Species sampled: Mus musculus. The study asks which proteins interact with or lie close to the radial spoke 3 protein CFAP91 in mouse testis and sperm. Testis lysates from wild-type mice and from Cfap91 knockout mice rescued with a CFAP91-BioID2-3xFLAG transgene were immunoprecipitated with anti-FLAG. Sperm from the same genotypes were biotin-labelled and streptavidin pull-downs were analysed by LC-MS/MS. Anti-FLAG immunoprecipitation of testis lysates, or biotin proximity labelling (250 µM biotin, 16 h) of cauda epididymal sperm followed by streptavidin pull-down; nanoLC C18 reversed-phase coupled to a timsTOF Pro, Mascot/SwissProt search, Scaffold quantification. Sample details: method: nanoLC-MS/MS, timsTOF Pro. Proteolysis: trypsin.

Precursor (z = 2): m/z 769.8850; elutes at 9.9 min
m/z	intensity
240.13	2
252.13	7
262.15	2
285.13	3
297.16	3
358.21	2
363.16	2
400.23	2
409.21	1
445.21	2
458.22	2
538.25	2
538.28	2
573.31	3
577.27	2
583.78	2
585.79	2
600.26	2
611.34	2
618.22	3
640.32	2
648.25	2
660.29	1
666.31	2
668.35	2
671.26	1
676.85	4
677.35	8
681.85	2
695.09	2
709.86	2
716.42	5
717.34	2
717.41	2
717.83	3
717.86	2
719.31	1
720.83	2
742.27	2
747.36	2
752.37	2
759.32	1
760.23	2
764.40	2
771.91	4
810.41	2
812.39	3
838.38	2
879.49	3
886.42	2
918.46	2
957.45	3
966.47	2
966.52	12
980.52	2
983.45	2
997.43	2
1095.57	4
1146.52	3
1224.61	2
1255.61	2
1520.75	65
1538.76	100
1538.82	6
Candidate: [Carbamidomethyl]-EKEESYDLILSR, 30%; E[Carbamidomethyl]KEESYDLILSR, 10%
The fragments leave the site open.
Assignments, assuming the first: 262.15 -> y2, 297.16 -> b2-H2O, 358.21 -> y3-NH3, 660.29 -> b5, 668.35 -> y11-NH3++, 676.85 -> y11++, 716.42 -> y6, 879.49 -> y7, 966.52 -> y8, 1095.57 -> y9, 1146.52 -> b9-H2O, 1224.61 -> y10, 1538.76 -> precursor